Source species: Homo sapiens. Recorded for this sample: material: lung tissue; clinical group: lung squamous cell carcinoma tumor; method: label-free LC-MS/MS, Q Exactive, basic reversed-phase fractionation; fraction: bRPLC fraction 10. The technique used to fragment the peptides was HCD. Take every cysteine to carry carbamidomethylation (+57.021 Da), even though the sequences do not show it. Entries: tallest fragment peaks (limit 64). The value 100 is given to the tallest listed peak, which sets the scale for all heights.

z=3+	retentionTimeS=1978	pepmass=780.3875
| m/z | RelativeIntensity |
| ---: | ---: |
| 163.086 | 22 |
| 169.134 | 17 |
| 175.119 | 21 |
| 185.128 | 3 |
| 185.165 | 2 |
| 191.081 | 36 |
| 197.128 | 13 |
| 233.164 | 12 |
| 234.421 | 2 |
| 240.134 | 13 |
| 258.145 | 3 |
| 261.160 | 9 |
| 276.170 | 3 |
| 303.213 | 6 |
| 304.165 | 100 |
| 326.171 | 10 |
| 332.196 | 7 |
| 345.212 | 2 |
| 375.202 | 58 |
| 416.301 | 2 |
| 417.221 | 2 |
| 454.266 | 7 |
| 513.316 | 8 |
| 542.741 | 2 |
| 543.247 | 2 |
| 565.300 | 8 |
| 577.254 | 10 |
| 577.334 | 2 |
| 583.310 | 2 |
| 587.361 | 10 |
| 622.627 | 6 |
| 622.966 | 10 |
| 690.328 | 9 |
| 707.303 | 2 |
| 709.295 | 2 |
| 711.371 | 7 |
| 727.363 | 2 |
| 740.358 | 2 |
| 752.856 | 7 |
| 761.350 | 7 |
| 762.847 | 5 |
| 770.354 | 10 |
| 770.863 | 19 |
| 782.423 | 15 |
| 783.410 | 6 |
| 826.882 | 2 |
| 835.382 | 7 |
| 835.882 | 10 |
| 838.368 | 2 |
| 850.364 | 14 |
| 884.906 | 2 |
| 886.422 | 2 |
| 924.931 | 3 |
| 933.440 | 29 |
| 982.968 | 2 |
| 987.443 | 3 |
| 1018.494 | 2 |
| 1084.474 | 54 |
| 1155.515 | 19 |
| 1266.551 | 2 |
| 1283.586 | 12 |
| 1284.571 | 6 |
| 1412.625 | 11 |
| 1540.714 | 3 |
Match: [+43.0058]-FLAVPVEKEQAPHCICANGR (confident)
Molecular formula: C100H159N31O30S2 | Error: +4.1 ppm | Protein match: Alpha-2-macroglobulin (A2M, P01023) | Residues: 834-853 | Measured neutral mass: 2338.141 Da | Order taken from the database: P12-H13, A17-G19
Fragment annotation:
- 175.12: y(1)
- 417.22: y(4)
- 577.25: y(5)
- 690.33: y(6)
- 850.36: y(7)
- 1084.47: y(9)
- 542.74: y(9)^2+
- 1155.52: y(10)
- 1283.59: y(11)
- 1412.63: y(12)
- 1540.71: y(13)
- 770.86: y(13)^2+
- 835.38: y(14)^2+
- 884.91: y(15)^2+
- 933.44: y(16)^2+
- 982.97: y(17)^2+
- 1018.49: y(18)^2+
- 191.08: b(1)
- 304.17: b(2)
- 375.20: b(3)
- 1266.55: y(11)-NH3
- 924.93: y(16)-NH3^2+
- 163.09: a(1)
- 276.17: a(2)
- 169.13: VP-CO internal
- 185.13: LA internal
- 197.13: VP internal
- 240.13: EK-H2O internal
- 258.15: EK internal
- 326.17: PVE internal
- 454.27: PVEK internal
- 583.31: PVEKE internal
- 711.37: PVEKEQ internal
- 543.25: y(9)^2+ isotope
- 835.88: y(14)^2+ isotope